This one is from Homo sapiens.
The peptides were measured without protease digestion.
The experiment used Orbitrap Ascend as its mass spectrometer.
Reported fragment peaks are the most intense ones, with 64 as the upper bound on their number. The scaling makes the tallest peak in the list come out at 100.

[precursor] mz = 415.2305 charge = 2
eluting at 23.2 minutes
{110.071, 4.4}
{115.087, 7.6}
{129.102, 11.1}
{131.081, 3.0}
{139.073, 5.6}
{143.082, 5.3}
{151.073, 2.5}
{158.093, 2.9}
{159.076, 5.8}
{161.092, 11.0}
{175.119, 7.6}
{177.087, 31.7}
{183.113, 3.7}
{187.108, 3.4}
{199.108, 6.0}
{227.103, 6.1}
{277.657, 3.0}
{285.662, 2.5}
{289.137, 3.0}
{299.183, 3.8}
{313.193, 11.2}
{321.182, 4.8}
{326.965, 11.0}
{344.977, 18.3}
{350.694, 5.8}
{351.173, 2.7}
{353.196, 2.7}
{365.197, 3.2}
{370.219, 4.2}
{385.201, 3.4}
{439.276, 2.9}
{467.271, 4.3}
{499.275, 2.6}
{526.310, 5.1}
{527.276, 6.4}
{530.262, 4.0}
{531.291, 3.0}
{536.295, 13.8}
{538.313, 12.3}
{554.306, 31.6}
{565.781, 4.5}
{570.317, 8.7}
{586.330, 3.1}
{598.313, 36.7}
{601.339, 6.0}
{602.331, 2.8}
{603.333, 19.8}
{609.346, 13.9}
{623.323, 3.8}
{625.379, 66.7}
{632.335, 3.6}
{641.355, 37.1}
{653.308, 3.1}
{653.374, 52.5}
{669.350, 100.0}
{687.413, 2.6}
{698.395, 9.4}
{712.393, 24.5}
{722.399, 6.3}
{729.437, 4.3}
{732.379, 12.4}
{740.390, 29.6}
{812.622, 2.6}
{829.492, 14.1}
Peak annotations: y2 177.09, b2 143.08, b3 299.18, b4 370.22, b5 467.27, b6 554.31, b6²⁺ 277.66, b7 653.37, y2-H2O 159.08, b4-NH3 353.20, b6-H2O 536.30, b8-H2O 722.40, a2 115.09, a5 439.28, a6 526.31, a7 625.38
Rank 1: AARAPSVSA (prob. 99%)
Modifications: none
Molecular formula: C34H60N12O12
Mass error: +1.3 ppm
Backbone bonds with an ion: 6 of 8
From protein: Beta-hexosaminidase subunit beta (HEXB, P07686)
Residues: 42-50
Taxon: Homo sapiens
Measured neutral mass: 828.446 Da